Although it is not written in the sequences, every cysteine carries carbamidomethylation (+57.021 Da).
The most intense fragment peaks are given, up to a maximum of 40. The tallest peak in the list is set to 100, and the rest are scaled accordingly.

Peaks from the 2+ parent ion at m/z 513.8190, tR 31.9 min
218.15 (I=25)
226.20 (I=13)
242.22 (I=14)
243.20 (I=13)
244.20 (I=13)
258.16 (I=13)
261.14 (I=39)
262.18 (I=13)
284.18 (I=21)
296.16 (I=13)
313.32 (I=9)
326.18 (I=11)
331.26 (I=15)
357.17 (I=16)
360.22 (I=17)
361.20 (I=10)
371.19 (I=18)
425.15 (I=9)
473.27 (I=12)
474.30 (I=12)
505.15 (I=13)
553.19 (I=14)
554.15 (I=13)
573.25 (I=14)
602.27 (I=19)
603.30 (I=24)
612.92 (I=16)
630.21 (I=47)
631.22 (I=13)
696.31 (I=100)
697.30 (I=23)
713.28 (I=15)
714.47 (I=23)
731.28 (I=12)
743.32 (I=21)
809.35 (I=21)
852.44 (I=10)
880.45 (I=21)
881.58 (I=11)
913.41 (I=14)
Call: RTLPLDIAK
Confidence in the match: 0.98
Close rivals: n/a
Mods: none
Elemental formula: C46H83N13O13
Precursor error: +0.1 ppm
Share of listed intensity explained: 34%
Bond coverage: 5 of 8
Protein match: Major intracellular serine protease (isp, P11018)
Position in protein: 283-291
Protein's organism: Bacillus subtilis
Matched peaks: 218.15 y(2), 258.16 b(2), 331.26 y(3), 371.19 b(3), 696.31 b(6), 697.30 b(6) 13C, 809.35 b(7), 852.44 y(8)-H2O or a(8), 880.45 b(8), 881.58 b(8) 13C

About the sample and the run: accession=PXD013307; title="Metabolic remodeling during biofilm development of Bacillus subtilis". Source species: Bacillus subtilis subsp. subtilis NCIB 3610 = ATCC 6051 = DSM 10. Sample details: strain: NCIB 3610; material: pellicle biofilm cells; time: 32 h. The protein sample was treated with trypsin for digestion. MS2 fragmentation method: HCD. Expect fragment mass errors of up to 0.5 m/z.